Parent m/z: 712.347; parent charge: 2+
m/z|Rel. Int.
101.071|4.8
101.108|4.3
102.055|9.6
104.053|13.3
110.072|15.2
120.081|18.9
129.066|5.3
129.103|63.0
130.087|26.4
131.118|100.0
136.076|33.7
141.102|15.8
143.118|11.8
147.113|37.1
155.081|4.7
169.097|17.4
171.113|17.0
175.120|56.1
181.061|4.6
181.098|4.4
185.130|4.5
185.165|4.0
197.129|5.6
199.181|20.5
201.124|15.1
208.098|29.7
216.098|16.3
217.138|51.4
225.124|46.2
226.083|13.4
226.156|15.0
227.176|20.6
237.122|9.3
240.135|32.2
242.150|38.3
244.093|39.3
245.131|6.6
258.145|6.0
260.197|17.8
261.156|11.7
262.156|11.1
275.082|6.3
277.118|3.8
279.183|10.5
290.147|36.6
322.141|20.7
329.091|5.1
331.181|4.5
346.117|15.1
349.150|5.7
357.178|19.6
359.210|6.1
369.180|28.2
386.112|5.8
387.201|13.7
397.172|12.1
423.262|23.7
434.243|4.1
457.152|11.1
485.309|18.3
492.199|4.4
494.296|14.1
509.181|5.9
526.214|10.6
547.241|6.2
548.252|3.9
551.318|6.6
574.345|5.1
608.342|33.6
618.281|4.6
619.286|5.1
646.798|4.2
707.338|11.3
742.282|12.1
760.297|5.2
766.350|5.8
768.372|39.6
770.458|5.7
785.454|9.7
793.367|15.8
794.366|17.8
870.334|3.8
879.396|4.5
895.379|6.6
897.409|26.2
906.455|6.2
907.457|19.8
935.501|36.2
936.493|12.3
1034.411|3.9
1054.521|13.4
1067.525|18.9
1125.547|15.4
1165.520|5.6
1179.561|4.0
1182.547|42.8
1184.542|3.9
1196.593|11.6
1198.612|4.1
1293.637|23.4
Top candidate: LQN(+0.98)GLEC(+57.02)GGAYLK
Confidence: 0.99
Mods: deamidation on N3 and carbamidomethylation on C7
Matched intensity: 35%
Bonds covered: 10 of 12
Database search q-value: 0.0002
From protein: Calreticulin (NCU09265, Q7SF45)
Species: Neurospora crassa
Peak annotations: 101.071 -> immonium Q, 101.108 -> immonium K, 102.055 -> immonium E, 129.103 -> y1-H2O, 130.087 -> y1-NH3, 136.076 -> immonium Y, 147.113 -> y1, 225.124 -> b2-NH3, 242.150 -> b2, 260.197 -> y2, 275.082 -> internal C(+57.02)GG, 346.117 -> internal C(+57.02)GGA, 349.150 -> internal GGAY, 357.178 -> b3, 397.172 -> b4-NH3, 423.262 -> y3, 494.296 -> y4, 551.318 -> y5, 608.342 -> y6, 646.798 -> y12-H2O^2+, 768.372 -> y7, 879.396 -> y8-H2O, 897.409 -> y8, 1067.525 -> y10, 1165.520 -> y11-NH3, 1182.547 -> y11

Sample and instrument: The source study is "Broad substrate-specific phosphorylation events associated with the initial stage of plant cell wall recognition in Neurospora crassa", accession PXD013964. Species of origin: Neurospora crassa. Experimental condition: strain: FGSC 2489; genotype: wild type; medium: Vogel's salts, pre-grown on 2% sucrose; treatment: D-xylose; dose: 2 mM; time: 2 minute. Digested with trypsin. Recorded on Q Exactive.